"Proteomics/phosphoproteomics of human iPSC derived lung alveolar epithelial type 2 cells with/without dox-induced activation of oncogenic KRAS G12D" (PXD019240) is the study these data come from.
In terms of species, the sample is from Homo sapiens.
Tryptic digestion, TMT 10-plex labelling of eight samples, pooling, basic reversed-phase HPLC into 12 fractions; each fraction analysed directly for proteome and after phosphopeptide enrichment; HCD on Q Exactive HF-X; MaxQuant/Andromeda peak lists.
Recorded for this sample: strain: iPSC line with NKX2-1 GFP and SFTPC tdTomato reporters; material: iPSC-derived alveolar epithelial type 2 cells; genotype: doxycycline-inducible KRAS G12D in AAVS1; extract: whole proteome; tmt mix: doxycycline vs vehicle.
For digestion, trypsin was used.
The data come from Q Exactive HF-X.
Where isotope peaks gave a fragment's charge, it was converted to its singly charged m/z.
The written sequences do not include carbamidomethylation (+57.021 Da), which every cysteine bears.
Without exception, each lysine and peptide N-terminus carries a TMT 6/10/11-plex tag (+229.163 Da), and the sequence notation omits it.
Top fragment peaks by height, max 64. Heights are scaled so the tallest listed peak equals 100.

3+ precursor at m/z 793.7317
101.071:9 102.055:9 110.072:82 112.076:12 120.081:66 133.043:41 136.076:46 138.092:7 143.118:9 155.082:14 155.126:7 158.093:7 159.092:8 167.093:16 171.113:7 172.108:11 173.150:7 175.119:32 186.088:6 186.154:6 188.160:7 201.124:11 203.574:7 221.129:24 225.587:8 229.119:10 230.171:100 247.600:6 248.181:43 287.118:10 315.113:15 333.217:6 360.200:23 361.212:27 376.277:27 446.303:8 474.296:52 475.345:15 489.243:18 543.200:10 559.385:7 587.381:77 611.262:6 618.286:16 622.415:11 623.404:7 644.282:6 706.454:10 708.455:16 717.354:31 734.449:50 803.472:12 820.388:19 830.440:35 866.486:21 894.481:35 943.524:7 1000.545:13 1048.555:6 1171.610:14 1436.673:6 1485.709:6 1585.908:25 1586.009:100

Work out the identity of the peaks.
175.119 [y1], 360.200 [y3], 489.243 [y4], 618.286 [y5], 717.354 [y6], 830.440 [y7], 943.524 [y8], 1000.545 [y9], 1171.610 [y11], 1485.709 [y14], 361.212 [b1], 474.296 [b2], 587.381 [b3], 734.449 [b4], 894.481 [b5], 1048.555 [b7], 1436.673 [b11], 158.093 [y1-17], 333.217 [a1], 446.303 [a2], 559.385 [a3], 706.454 [a4], 866.486 [a5], 315.113 [internal CPG], 543.200 [internal PGCGNG], 101.071 [imm(Q)], 102.055 [imm(E)], 120.081 [imm(F)], 133.043 [imm(C(cam))], 230.171 [intact tag]

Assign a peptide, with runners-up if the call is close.
- MLLFCPGCGNGLIVEEGQR | 99%

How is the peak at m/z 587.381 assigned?
m/z 587.381 = b3; the first 3 residues (MLL), charge 1+.

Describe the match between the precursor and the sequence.
The computed m/z is 793.7322; the error is therefore -0.6 ppm.